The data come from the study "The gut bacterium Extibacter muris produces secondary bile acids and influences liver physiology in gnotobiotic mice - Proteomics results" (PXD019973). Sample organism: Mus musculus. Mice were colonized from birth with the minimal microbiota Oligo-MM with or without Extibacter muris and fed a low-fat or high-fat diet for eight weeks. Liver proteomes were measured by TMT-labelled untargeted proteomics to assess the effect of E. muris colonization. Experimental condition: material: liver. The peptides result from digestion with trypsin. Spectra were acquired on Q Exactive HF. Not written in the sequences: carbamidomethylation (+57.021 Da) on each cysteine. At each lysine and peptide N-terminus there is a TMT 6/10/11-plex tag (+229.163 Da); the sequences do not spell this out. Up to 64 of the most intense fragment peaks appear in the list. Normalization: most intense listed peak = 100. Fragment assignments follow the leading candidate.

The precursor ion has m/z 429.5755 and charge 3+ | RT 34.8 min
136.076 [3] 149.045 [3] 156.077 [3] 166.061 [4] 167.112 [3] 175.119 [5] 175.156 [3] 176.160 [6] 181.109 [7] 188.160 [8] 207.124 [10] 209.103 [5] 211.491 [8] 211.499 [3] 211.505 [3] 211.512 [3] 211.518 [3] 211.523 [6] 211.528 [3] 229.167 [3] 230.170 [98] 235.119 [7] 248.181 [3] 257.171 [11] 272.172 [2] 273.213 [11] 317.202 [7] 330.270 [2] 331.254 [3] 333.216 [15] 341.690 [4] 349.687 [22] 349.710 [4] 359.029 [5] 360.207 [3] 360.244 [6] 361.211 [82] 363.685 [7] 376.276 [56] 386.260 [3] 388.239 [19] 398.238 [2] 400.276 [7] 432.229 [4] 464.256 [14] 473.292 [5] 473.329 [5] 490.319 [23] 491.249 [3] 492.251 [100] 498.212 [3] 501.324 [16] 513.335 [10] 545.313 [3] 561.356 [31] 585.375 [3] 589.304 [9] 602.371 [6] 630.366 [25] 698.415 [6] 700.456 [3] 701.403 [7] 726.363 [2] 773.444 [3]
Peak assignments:
m/z 376.276: y1 +K
m/z 490.319: y2 +N
m/z 561.356: y3 +A
m/z 698.415: y4 +H
m/z 349.710: y4++
m/z 398.238: y5++ +P
m/z 361.211: b1 +M
m/z 492.251: b2 +M
m/z 589.304: b3 +P
m/z 726.363: b4 +H
m/z 363.685: b4++
m/z 473.292: y2-NH3
m/z 333.216: a1
m/z 464.256: a2
m/z 181.109: internal-HA-CO
m/z 207.124: internal-PH-CO
m/z 209.103: internal-HA
m/z 235.119: internal-PH
m/z 230.170: intact tag
Top hit: MMPHANK - 0.99
Molecular formula: C50[13C]8H97N13[15N]2O13S2
Precursor error: +0.5 ppm
Protein match: Apolipoprotein A-IV (Apoa4, P06728)
Species: Mus musculus